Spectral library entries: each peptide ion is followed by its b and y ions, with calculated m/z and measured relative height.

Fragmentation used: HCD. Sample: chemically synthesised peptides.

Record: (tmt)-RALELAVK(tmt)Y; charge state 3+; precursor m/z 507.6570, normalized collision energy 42
182.081 70 y1
193.639 110 b1++
229.158 70 b2++
285.700 60 b3++
350.221 939 b4++
406.763 360 b5++
442.282 509 b6++
491.816 110 b7++
539.339 999 y2
570.393 90 b3
638.407 500 y3
670.445 40 b8++
699.435 490 b4
709.445 470 y4
812.519 290 b5
822.529 180 y5
883.556 549 b6
951.571 30 y6
982.625 210 b7
1064.655 20 y7

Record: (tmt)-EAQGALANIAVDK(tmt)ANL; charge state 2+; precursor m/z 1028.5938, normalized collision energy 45
359.213 999 b1
430.250 470 b2
558.308 350 b3
615.330 470 b4
674.440 130 y4
686.367 490 b5
789.467 30 y5
799.451 210 b6
870.488 120 b7
888.535 20 y6
959.572 20 y7
984.531 150 b8
1097.615 30 b9
1168.652 20 b10

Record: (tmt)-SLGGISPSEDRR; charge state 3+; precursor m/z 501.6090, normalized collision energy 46
166.114 290 y2++
175.119 559 y1
223.627 60 y3++
288.148 10 y4++
317.202 260 b1
331.220 120 y2
331.664 10 y5++
380.191 80 y6++
423.707 40 y7++
430.286 160 b2
487.308 420 b3
537.270 20 y10++
544.329 999 b4
657.413 130 b5
662.322 10 y5
744.445 40 b6
759.374 10 y6

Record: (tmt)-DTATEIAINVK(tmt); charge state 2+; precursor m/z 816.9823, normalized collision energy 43
345.197 500 b1
376.276 549 y1
446.245 290 b2
475.344 230 y2
517.282 320 b3
589.387 340 y3
618.330 270 b4
702.471 160 y4
747.372 999 b5
773.508 190 y5
860.456 480 b6
886.592 60 y6
931.493 420 b7
1015.635 70 y7
1044.578 70 b8
1158.620 100 b9

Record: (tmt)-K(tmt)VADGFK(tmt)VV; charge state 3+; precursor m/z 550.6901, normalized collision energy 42
118.086 20 y1
217.155 20 y2
294.218 320 b1++
343.752 220 b2++
379.270 190 b3++
436.784 999 b4++
465.295 170 b5++
538.829 170 b6++
574.413 180 y3
587.428 110 b1
686.497 50 b2
717.458 110 b7++
721.481 50 y4
778.502 420 y5
872.561 150 b4
893.529 120 y6
929.582 60 b5
964.567 130 y7
1063.635 70 y8
1076.651 60 b6

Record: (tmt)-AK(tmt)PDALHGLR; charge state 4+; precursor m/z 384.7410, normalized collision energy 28
175.119 140 y1
241.645 989 y4++
288.203 40 y2
298.187 50 y5++
329.736 190 b2++
333.706 130 y6++
345.224 709 y3
397.913 50 b7+++
412.586 10 y9+++
416.920 30 b8+++
435.776 999 b4++
439.746 20 y8++
454.615 10 b9+++
471.295 709 b5++
482.283 320 y4
527.837 430 b6++
595.367 20 y5

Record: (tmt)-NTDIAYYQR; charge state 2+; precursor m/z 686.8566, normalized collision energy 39
175.119 689 y1
303.178 80 y2
344.213 270 b1
445.261 110 b2
466.241 70 y3
560.288 999 b3
629.304 90 y4
673.372 420 b4
700.341 110 y5
744.409 769 b5
813.425 549 y6
907.472 340 b6
928.452 80 y7
1029.500 80 y8
1070.536 60 b7